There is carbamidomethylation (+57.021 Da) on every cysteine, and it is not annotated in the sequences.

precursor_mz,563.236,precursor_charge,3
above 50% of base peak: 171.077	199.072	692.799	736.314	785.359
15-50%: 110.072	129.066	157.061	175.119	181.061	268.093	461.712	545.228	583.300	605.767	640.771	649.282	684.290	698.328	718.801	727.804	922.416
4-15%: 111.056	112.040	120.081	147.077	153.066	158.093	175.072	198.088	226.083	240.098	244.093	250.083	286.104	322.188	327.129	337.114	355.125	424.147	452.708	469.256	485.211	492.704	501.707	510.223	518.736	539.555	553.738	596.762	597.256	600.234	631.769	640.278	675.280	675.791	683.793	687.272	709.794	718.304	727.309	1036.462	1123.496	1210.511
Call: [Acetyl]-SSSSSSSNHSDNFFR, very high, 99%
Theoretical neutral mass: 1686.6870 Da; Matched intensity: 64%; Bonds covered: 13 of 14; Species: Homo sapiens; Residues whose order the peaks leave open: S1-S2
Labelled peaks: 110.072 = imm. H; 120.081 = imm. F; 147.077 = internal-SS-CO; 157.061 = internal-SS-H2O; 158.093 = y1-NH3; 175.072 = internal-SS; 175.119 = y1; 199.072 = b2-H2O; 286.104 = b3-H2O; 322.188 = y2; 452.708 = y7-H2O++; 461.712 = y7++; 469.256 = y3; 510.223 = y8-NH3++; 518.736 = y8++; 553.738 = y9-NH3++; 583.300 = y4; 596.762 = y10-H2O++; 597.256 = y10-NH3++; 605.767 = y10++; 640.278 = y11-H2O++; 640.771 = y11-NH3++; 649.282 = y11++; 683.793 = y12-H2O++; 684.290 = y12-NH3++; 692.799 = y12++; 698.328 = y5; 727.309 = y13-H2O++; 727.804 = y13-NH3++; 736.314 = y13++; 785.359 = y6; 922.416 = y7; 1036.462 = y8; 1123.496 = y9

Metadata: Sample: Homo sapiens. Protease for the digest: trypsin. Which fragmentation method? HCD.